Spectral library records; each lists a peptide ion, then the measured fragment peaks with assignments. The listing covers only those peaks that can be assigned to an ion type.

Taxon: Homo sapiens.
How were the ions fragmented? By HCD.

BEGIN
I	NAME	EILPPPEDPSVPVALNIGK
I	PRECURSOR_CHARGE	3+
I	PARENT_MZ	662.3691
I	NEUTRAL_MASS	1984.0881
peak | mz | I [%] | assignment
---: | ---: | ---: | ---:
1 | 102.05 | 10 | a1+
2 | 129.10 | 21 | y1-H2O+
3 | 130.09 | 9 | y1-NH3+
4 | 147.11 | 14 | y1+
5 | 204.13 | 22 | y2+
6 | 215.14 | 61 | a2+
7 | 225.12 | 8 | b2-H2O+
8 | 243.13 | 47 | b2+
9 | 268.16 | 23 | internal PVA
10 | 299.17 | 18 | internal ALN
11 | 317.22 | 12 | y3+
12 | 324.15 | 7 | internal PPE
13 | 338.21 | 10 | b3-H2O+
14 | 342.13 | 17 | internal PED
15 | 406.25 | 59 | y8++
16 | 421.21 | 19 | internal PPPE
17 | 431.26 | 20 | y4+
18 | 439.18 | 27 | internal PPED
19 | 495.29 | 17 | internal PVALN
20 | 536.23 | 96 | internal PPPED
21 | 544.35 | 15 | y5+
22 | 608.38 | 15 | internal PVALNI
23 | 615.38 | 51 | y6+
24 | 714.45 | 22 | y7+
25 | 766.92 | 8 | y15++
26 | 811.50 | 100 | y8+
END
Match confidence: near certain, 99%

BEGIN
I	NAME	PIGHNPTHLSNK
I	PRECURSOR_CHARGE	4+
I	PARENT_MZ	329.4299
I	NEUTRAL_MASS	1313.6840
peak | mz | I [%] | assignment
---: | ---: | ---: | ---:
1 | 110.07 | 100 | Imm-H
2 | 129.10 | 59 | y1-H2O+
3 | 130.09 | 22 | y1-NH3+
4 | 147.11 | 22 | y1+
5 | 183.15 | 32 | a2+
6 | 203.12 | 20 | b4++
7 | 260.14 | 18 | b5++
8 | 261.16 | 8 | y2+
9 | 266.15 | 6 | y7+++
10 | 308.17 | 9 | internal IGH
11 | 309.13 | 7 | internal GHN
12 | 313.15 | 7 | internal NPT
13 | 336.17 | 16 | internal PTH
14 | 348.19 | 41 | y3+
15 | 350.19 | 19 | y6++
16 | 368.86 | 18 | y10+++
17 | 377.23 | 20 | a4+
18 | 398.72 | 30 | y7++
19 | 405.22 | 28 | b4+
20 | 418.71 | 5 | b8-H2O++
21 | 461.28 | 33 | y4+
22 | 552.78 | 6 | y10++
23 | 553.28 | 7 | y10++ isotope
24 | 598.34 | 22 | y5+
25 | 699.38 | 10 | y6+
END
Match confidence: near certain, 99%

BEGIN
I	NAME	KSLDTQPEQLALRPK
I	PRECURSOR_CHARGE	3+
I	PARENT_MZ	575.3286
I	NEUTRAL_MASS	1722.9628
peak | mz | I [%] | assignment
---: | ---: | ---: | ---:
1 | 129.10 | 35 | y1-H2O+
2 | 147.11 | 5 | y1+
3 | 199.11 | 16 | b2-NH3+
4 | 227.10 | 16 | internal PE
5 | 244.17 | 8 | y2+
6 | 341.23 | 7 | internal ALR
7 | 355.16 | 26 | internal QPE
8 | 400.26 | 8 | y3+
9 | 404.76 | 13 | y7-NH3++
10 | 417.20 | 8 | internal SLDT
11 | 444.25 | 10 | b4+
12 | 513.35 | 47 | y4+
13 | 517.81 | 14 | y9-NH3++
14 | 526.32 | 29 | y9++
15 | 545.30 | 13 | b5+
16 | 584.39 | 100 | y5+
17 | 655.34 | 10 | b6-H2O+
18 | 656.33 | 28 | b6-NH3+
19 | 673.35 | 92 | b6+
20 | 697.47 | 78 | y6+
21 | 808.52 | 26 | y7-NH3+
22 | 825.53 | 76 | y7+
23 | 899.44 | 14 | b8+
24 | 1027.50 | 11 | b9+
25 | 1051.63 | 44 | y9+
END
Match confidence: near certain, 99%

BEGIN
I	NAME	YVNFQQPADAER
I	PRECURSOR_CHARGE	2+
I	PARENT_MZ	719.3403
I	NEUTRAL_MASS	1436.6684
peak | mz | I [%] | assignment
---: | ---: | ---: | ---:
1 | 101.07 | 10 | Imm-Q
2 | 102.05 | 2 | Imm-E
3 | 120.08 | 13 | Imm-F
4 | 136.08 | 93 | Imm-Y
5 | 175.12 | 19 | y1+
6 | 214.12 | 9 | internal VN
7 | 234.12 | 24 | internal NF-CO
8 | 235.14 | 78 | a2+
9 | 257.12 | 6 | internal QQ
10 | 262.12 | 11 | internal NF
11 | 263.14 | 28 | b2+
12 | 276.13 | 8 | internal FQ
13 | 304.16 | 2 | y2+
14 | 329.66 | 2 | y6++
15 | 355.16 | 2 | internal PADA
16 | 360.16 | 5 | b3-NH3+
17 | 361.19 | 2 | internal VNF
18 | 375.20 | 33 | y3+
19 | 377.18 | 29 | b3+
20 | 390.18 | 12 | internal NFQ
21 | 490.22 | 5 | y4+
22 | 496.25 | 2 | a4+
23 | 518.24 | 2 | internal NFQQ
24 | 524.25 | 6 | b4+
25 | 561.26 | 6 | y5+
26 | 635.28 | 2 | b5-NH3+
27 | 640.30 | 2 | y6-H2O+
28 | 641.29 | 5 | y6-NH3+
29 | 658.31 | 100 | y6+
30 | 768.36 | 10 | y7-H2O+
31 | 769.35 | 16 | y7-NH3+
32 | 786.37 | 28 | y7+
33 | 896.42 | 6 | y8-H2O+
34 | 897.40 | 15 | y8-NH3+
35 | 914.43 | 27 | y8+
36 | 1061.50 | 22 | y9+
37 | 1175.54 | 28 | y10+
END
Match confidence: near certain, 99%